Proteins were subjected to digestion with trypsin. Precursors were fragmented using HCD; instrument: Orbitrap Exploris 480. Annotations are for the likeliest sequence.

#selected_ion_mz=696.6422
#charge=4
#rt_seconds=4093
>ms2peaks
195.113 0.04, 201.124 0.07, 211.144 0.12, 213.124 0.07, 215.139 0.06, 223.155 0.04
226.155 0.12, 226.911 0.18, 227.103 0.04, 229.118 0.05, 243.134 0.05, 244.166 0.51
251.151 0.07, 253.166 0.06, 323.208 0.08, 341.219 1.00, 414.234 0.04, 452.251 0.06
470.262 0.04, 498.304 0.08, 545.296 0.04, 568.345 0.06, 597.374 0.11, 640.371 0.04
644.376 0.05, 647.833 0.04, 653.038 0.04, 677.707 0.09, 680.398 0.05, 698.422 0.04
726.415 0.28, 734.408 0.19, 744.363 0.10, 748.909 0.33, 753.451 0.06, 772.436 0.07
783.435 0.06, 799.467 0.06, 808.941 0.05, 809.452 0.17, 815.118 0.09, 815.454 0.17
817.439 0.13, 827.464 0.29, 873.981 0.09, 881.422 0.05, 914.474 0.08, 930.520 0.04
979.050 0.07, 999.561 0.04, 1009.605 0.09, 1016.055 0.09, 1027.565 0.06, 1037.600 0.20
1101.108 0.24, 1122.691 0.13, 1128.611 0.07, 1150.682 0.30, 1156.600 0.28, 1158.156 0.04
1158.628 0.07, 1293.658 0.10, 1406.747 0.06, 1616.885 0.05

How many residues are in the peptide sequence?
The peptide is 24 residues long.

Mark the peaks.
y_2 = 244.166 | y_3 = 341.219 | y_4 = 470.262 | y_6 = 640.371 | y_7 = 753.451 | y_13²⁺ = 748.909 | y_14²⁺ = 817.439 | y_14³⁺ = 545.296 | y_15²⁺ = 873.981 | y_16²⁺ = 930.520 | y_17²⁺ = 979.050 | y_17³⁺ = 653.038 | b_4 = 498.304 | b_5 = 597.374 | b_6 = 726.415 | b_7 = 827.464 | b_7²⁺ = 414.234 | b_9 = 1037.600 | b_10 = 1150.682 | b_11²⁺ = 644.376 | b_17²⁺ = 1016.055 | b_17³⁺ = 677.707 | b_19²⁺ = 1101.108 | b_19³⁺ = 734.408 | b_21³⁺ = 815.118 | y_2-H2O = 226.155 | y_3-H2O = 323.208 | y_4-H2O = 452.251 | b_2-NH3 = 253.166 | b_7-H2O = 809.452 | a_6 = 698.422 | a_7 = 799.467 | a_9 = 1009.605 | a_10 = 1122.691 | internal PP = 195.113 | internal EV-CO = 201.124 | internal PL = 211.144 | internal IE-CO = 215.139 | internal LH-CO = 223.155 | internal PE = 227.103 | internal EV = 229.118 | internal IE = 243.134 | internal LH = 251.151 | internal PERFVN[+0.9840] = 744.363 | b_21³⁺ iso1 = 815.454

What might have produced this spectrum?
  LREVVETPLLHPERFVN[+0.9840]LGIEPPK (0.90)

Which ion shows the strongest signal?
The ion observed at m/z 341.219 is y_3. It represents the last 3 residues (PPK), charge 1+.

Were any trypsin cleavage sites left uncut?
2 (after R2 and R14).